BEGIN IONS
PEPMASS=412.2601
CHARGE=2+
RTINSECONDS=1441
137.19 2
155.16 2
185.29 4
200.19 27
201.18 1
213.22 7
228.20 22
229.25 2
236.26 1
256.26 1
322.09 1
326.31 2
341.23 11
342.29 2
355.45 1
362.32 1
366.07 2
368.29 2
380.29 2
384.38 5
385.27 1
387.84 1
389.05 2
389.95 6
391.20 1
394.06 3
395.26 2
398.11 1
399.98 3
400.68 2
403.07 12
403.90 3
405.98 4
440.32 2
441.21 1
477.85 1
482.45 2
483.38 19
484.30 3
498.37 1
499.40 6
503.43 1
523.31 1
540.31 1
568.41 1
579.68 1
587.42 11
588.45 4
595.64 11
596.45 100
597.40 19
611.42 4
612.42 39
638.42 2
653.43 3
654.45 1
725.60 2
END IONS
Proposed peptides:
1) VAGLLSQK(+8.01) 60%
Observed mass: 822.506 Da
Fragment ions: a3 200.19, b3 228.20, b4 341.23, precursor-H2O++ 403.07, y4 483.38, y4 iso1 484.30, y5 596.45, y5 iso1 597.40, y6 653.43, y6 iso1 654.45

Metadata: Sampled organism(s): Mus musculus. Sample conditions: strain: MIN6; material: cell lysate; treatment: RNA pull-down; bait: Pax6os1 (heavy) mixed with Slc16a1 3' UTR control (light). For digestion, trypsin was used. Data were collected with CID fragmentation on Orbitrap Fusion. Fragments were measured at unit resolution, so match them within 0.5 m/z.